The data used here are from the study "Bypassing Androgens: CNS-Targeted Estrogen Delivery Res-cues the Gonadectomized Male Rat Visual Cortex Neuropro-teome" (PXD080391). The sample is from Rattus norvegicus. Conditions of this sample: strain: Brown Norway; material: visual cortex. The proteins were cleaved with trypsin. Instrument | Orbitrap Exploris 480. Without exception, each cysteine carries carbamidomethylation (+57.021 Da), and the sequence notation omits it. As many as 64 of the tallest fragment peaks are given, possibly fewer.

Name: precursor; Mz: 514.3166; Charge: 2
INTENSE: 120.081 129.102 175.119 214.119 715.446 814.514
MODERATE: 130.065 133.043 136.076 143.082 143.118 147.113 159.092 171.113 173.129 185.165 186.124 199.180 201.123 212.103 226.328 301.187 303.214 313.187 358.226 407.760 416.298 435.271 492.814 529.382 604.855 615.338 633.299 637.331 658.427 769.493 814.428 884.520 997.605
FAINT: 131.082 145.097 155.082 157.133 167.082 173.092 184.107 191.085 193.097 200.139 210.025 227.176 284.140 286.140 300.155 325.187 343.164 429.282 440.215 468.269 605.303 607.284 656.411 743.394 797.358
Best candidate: KGPSTKKPGK
Est. probability: 80%
Observed mass: 1026.619 Da
Interpreted peaks:
ion	m/z
y1-18	129.10
b2	186.12
y1	147.11
y6	658.43
y3	301.19
y4	429.28
Likely co-fragmented peptide: ISMPNIDLNLKGPK, charge 3, m/z 513.96; its peaks: b2 201.12, y6 656.41, y7 769.49, y8 884.52, y9 997.61